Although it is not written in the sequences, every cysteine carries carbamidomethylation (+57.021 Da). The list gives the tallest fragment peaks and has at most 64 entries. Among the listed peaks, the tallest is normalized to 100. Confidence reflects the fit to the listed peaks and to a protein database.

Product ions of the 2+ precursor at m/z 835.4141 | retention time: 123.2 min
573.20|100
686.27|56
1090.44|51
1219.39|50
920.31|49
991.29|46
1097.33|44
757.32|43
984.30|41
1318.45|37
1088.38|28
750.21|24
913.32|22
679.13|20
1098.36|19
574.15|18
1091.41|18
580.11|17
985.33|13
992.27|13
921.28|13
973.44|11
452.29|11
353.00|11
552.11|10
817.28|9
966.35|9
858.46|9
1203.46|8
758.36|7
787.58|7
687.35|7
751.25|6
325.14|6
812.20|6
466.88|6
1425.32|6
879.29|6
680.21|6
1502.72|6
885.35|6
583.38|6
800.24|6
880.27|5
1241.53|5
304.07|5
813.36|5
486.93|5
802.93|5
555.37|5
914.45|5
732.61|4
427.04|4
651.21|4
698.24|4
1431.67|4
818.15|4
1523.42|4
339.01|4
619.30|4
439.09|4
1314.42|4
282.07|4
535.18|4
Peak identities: 304.07: b3; 439.09: a4; 552.11: a5; 573.20: y5; 574.15: y5 iso1; 580.11: b5; 651.21: a6; 679.13: b6; 680.21: b6 iso1; 686.27: y6; 687.35: y6 iso1; 750.21: b7; 751.25: b7 iso1; 757.32: y7; 758.36: y7 iso1; 885.35: a8; 913.32: b8; 914.45: b8 iso1; 920.31: y8; 921.28: y8 iso1; 966.35: b9-H2O; 973.44: y9-H2O; 984.30: b9; 985.33: b9 iso1; 991.29: y9; 992.27: y9 iso1; 1090.44: y10; 1091.41: y10 iso1; 1097.33: b10; 1098.36: b10 iso1; 1203.46: y11
Ranked matches:
* MGDYIVAYALPDDVK (confidence 99%)
Modifications: none | Chemical formula: C76H116N16O24S | Theoretical neutral mass: 1668.8069 Da | Protein: Quinoprotein glucose dehydrogenase (gcd, P15877) | Species: Escherichia coli | Precursor neutral mass: 1668.814 Da

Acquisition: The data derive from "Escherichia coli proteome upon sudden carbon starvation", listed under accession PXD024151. In terms of species, the sample is from Escherichia coli. The sample: material: cells. Proteins were proteolysed with trypsin. The instrument in this experiment was LTQ Orbitrap Elite; ions were fragmented by CID. Expect fragment mass errors of up to 0.5 m/z.